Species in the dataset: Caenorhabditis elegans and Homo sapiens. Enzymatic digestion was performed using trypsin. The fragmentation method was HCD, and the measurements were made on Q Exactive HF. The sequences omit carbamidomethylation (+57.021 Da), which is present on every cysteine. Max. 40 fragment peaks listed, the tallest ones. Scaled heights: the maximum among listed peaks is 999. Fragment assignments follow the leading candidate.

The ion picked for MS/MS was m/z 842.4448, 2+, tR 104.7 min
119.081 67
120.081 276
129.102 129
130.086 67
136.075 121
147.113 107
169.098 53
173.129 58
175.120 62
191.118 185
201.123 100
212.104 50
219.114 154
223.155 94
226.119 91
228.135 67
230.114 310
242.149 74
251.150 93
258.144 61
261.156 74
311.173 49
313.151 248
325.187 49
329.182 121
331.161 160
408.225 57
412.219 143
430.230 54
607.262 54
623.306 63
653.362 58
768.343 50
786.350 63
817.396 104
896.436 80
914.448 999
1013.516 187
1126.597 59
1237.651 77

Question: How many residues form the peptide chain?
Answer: It contains 15 residues.

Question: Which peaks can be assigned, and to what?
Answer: {"129.102": "y1-18", "130.086": "y1-17", "147.113": "y1", "173.129": "internal TV-28", "201.123": "internal TV", "212.104": "b2-18", "228.135": "internal VQ", "230.114": "b2", "242.149": "internal QI", "258.144": "y2-18", "311.173": "internal QTV-18", "313.151": "b3-18", "329.182": "internal QTV", "331.161": "b3", "412.219": "b4-18", "430.230": "b4", "607.262": "y5", "653.362": "b6-18", "817.396": "y7", "896.436": "y8-18", "914.448": "y8", "1013.516": "y9", "1126.597": "y10"}

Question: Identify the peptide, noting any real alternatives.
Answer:
- TQTVQIVPPLSDEEK (confidence 99%)

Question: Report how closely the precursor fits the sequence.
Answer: The expected m/z is 842.4436, making the error +1.4 ppm.

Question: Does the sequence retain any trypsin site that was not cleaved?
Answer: It has none.